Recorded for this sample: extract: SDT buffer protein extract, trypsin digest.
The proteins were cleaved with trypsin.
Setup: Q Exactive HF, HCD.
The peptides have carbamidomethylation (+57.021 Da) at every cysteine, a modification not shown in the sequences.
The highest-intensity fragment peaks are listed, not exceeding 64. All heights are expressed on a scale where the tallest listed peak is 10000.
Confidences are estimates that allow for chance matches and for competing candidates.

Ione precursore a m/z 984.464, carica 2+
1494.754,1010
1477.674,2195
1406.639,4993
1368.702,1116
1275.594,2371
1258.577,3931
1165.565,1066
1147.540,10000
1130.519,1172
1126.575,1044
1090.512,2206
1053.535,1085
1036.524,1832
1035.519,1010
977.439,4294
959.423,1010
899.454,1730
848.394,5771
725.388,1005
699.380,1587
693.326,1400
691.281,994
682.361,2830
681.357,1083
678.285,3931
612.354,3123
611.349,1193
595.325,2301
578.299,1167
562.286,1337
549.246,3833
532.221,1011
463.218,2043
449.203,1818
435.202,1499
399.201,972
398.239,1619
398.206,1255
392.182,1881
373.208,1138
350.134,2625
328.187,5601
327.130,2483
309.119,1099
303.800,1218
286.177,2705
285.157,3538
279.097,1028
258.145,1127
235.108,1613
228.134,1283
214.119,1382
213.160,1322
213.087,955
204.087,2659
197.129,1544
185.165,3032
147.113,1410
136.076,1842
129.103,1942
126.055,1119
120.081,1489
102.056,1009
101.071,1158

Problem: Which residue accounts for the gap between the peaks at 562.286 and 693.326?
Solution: Subtraction gives 131.040, which matches the residue mass of methionine (M) (131.040).

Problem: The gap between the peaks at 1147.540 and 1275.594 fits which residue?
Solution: The peaks are 128.054 apart, matching glutamine (Q) with residue mass 128.059.

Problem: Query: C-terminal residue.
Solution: K = lysine.

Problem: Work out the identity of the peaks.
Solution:
147.11	y1
435.20	y3
549.25	y4
678.29	y5
848.39	y7
977.44	y8
1090.51	y9
1147.54	y10
1275.59	y11
1406.64	y12
1477.67	y13
213.16	b2
328.19	b3
562.29	b5
693.33	b6
129.10	y1-H2O
258.15	y2-NH3
532.22	y4-NH3
959.42	y8-H2O
1130.52	y10-NH3
1258.58	y11-NH3
185.17	a2
235.11	internal-YA
279.10	internal-DY
350.13	internal-DYA
392.18	internal-LDY
463.22	internal-LDYA
101.07	Imm-Q
102.06	Imm-E
136.08	Imm-Y

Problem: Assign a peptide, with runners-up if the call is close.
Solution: VLDYAMQGLEGIENCQK 0.99